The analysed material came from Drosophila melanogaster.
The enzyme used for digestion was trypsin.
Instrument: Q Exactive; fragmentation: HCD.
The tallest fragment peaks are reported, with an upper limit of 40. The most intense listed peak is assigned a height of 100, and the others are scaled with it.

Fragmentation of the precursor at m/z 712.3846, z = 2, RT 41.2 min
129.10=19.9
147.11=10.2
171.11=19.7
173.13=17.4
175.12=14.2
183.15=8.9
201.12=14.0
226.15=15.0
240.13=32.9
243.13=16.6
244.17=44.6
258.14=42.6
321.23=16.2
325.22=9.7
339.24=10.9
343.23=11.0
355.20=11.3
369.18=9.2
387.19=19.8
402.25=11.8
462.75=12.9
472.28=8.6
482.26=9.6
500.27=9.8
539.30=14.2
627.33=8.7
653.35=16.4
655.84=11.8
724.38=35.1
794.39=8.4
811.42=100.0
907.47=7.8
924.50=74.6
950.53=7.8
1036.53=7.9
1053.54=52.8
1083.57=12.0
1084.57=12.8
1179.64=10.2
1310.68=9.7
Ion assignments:
- 171.11: b2
- 173.13: internal-SL-CO
- 175.12: y1
- 201.12: internal-SL
- 240.13: b3-H2O
- 243.13: internal-LE
- 258.14: b3
- 387.19: internal-GSLE
- 402.25: y3
- 462.75: y8^2+
- 472.28: a5
- 482.26: b5-H2O
- 500.27: b5
- 539.30: y4
- 627.33: y11^2+
- 653.35: y5
- 655.84: y12^2+
- 724.38: y6
- 794.39: y7-NH3
- 811.42: y7
- 907.47: y8-NH3
- 924.50: y8
- 1053.54: y9
- 1310.68: y12
Match: IGSLELSANHNIR (99%)
Modified residues: none
Elemental formula: C60H102N20O20
Precursor mass error: -2.3 ppm
Intensity explained: 72%
Backbone bonds with an ion: 11 of 12
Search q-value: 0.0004
Precursor neutral mass: 1422.755 Da